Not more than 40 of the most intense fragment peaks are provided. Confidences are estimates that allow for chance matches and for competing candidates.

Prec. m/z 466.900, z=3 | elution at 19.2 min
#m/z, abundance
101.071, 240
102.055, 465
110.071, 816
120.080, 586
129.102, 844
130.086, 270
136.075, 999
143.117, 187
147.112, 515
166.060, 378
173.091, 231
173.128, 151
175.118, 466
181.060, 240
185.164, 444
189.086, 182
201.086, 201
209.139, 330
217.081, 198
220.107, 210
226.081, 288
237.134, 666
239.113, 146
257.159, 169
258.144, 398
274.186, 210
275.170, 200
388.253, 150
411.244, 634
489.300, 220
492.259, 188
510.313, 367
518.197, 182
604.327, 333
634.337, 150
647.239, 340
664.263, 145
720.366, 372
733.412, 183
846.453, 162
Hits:
- ENATHEIDTLQK (confidence 0.99)
Modifications: none; Molecular formula: C58H95N17O23; Backbone bonds with an ion: 7 of 11; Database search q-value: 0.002; Source protein: Major antigen-like (LOC116302482, A0A6P8ILJ0); Position in protein: 715-726
Identified fragments: 101.071 = imm. Q | 102.055 = a1 | 110.071 = imm. H | 129.102 = y1-H2O | 130.086 = y1-NH3 | 147.112 = y1 | 226.081 = b2-H2O | 257.159 = y2-H2O | 258.144 = y2-NH3 | 275.170 = y2 | 388.253 = y3 | 489.300 = y4 | 492.259 = y8^2 | 604.327 = y5 | 664.263 = b6-H2O | 846.453 = y7

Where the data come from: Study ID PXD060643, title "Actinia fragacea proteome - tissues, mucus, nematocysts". Sampled organism(s): Actinia fragacea. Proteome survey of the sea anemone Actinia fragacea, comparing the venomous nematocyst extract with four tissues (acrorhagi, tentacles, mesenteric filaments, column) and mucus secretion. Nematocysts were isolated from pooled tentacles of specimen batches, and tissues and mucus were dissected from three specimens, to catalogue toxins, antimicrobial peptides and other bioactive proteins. Conditions of this sample: extract: SDT buffer protein extract, trypsin digest. The digest was prepared with trypsin. Run on Q Exactive HF.